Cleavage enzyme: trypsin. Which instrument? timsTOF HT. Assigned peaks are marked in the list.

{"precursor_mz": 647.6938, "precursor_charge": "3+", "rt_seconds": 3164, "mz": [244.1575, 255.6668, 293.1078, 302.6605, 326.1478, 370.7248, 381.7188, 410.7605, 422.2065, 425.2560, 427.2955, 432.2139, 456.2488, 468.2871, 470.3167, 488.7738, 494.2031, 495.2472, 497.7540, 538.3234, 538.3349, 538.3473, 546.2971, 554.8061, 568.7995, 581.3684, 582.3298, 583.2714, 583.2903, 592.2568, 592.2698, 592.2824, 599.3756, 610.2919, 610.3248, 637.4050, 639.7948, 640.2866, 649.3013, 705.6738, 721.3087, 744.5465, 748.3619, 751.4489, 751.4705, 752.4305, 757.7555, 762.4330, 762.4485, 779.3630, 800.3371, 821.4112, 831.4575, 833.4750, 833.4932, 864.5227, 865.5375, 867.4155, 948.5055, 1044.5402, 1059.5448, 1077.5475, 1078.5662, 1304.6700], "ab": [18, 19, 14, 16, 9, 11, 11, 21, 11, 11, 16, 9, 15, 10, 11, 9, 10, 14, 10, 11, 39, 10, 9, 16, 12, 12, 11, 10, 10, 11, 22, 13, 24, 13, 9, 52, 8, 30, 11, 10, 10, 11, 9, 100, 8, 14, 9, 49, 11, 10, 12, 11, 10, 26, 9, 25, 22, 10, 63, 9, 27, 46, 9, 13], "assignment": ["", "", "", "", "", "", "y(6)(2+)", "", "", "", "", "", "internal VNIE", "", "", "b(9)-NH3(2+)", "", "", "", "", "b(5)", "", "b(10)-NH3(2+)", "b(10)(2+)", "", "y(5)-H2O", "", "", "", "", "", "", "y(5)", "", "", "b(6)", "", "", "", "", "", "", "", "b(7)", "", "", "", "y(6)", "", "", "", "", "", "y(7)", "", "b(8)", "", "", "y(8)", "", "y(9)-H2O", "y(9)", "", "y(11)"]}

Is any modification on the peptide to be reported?
None.

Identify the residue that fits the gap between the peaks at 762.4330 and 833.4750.
The residue mass of alanine (A) is 71.0371, which matches the gap of 71.0420.

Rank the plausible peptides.
KLAPQVNIEDAYEILPK
Conf.: very strong

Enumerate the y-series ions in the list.
y5, y6, y7, y8, y9 and y11.

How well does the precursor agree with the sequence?
By calculation the m/z is 647.6946, which means an error of -1.2 ppm.

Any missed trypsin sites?
1 (after K1).

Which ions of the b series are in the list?
b5, b6, b7, b8 and b10.